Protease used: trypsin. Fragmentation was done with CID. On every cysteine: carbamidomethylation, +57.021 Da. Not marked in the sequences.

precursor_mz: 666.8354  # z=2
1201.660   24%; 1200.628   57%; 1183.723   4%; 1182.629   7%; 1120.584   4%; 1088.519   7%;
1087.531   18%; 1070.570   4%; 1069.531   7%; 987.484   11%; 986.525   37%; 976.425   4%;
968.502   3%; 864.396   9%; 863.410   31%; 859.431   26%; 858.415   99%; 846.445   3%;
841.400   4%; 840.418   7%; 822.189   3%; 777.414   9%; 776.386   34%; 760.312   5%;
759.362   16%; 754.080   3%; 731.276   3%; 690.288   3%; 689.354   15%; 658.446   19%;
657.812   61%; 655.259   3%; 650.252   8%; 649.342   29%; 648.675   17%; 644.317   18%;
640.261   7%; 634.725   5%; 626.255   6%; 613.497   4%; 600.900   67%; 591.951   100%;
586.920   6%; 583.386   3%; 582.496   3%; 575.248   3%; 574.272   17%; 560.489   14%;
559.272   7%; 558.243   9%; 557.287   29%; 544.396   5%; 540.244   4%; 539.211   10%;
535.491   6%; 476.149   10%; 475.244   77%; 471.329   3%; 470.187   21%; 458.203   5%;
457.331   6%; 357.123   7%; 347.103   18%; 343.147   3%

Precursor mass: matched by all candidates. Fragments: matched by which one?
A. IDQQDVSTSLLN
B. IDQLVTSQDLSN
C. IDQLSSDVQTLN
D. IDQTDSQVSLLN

Best fit: C
Totals of matched b and y ions: 2 for A, 2 for B, 10 for C and 2 for D.

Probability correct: 0.99
Fragment matches:
y4 475.244
y6 689.354
y7 776.386
y8 863.410
b5 557.287
b6 644.317
b7 759.362
b8 858.415
b10 1087.531
b11 1200.628
b8-H2O 840.418
b8-NH3 841.400
b9-H2O 968.502
b10-H2O 1069.531
b11-H2O 1182.629
parent-H2O^2 657.812
b8 13C 859.431
b10 13C 1088.519